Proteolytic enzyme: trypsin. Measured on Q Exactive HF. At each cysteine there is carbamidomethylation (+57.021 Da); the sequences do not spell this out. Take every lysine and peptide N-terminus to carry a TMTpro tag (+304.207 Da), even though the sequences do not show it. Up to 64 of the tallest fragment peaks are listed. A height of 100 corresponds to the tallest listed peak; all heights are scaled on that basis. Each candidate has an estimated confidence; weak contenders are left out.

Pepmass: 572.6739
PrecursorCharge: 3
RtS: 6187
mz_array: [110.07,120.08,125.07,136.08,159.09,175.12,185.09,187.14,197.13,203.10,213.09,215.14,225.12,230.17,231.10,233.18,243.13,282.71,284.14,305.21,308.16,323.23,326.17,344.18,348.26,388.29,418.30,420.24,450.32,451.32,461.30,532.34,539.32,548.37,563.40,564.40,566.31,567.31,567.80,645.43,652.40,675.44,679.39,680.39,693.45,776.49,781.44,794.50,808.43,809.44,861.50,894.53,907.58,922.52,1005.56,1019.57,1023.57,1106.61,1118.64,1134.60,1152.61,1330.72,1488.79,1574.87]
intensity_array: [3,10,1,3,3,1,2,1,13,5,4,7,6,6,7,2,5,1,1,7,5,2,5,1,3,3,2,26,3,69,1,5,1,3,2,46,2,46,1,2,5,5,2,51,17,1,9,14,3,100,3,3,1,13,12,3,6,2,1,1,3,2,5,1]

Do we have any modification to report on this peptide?
Yes, list deamidation on N1.

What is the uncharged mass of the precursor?
Using (m/z − 1.00728) × 3, the mass is 1715.000 Da.

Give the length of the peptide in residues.
Residue count: 9.

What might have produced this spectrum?
N[Deamidated]FLELTELK (prob. 0.99)

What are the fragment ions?
imm(F) at 120.08, int LT-CO at 187.14, int LT-H2O at 197.13, int TE-CO at 203.10, int TE-H2O at 213.09, int LT at 215.14, int LE-H2O at 225.12, int TE at 231.10, int LE at 243.13, y2²⁺ at 282.71, whole tag at 305.21, int ELT-H2O at 326.17, int ELT at 344.18, b1 at 420.24, y1 at 451.32, a2 at 539.32, y2 at 564.40, b2 at 567.31, a3 at 652.40, y3-H2O at 675.44, b3 at 680.39, y3 at 693.45, y4-H2O at 776.49, a4 at 781.44, y4 at 794.50, b4 at 809.44, a5 at 894.53, y5 at 907.58, b5 at 922.52, b6-H2O at 1005.56, b6 at 1023.57, b7-H2O at 1134.60, b7 at 1152.61

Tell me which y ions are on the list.
y1, y2, y3, y4 and y5.

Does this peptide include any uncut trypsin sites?
The peptide contains none.

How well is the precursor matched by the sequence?
A theoretical m/z of 572.6740 puts the error at -0.2 ppm.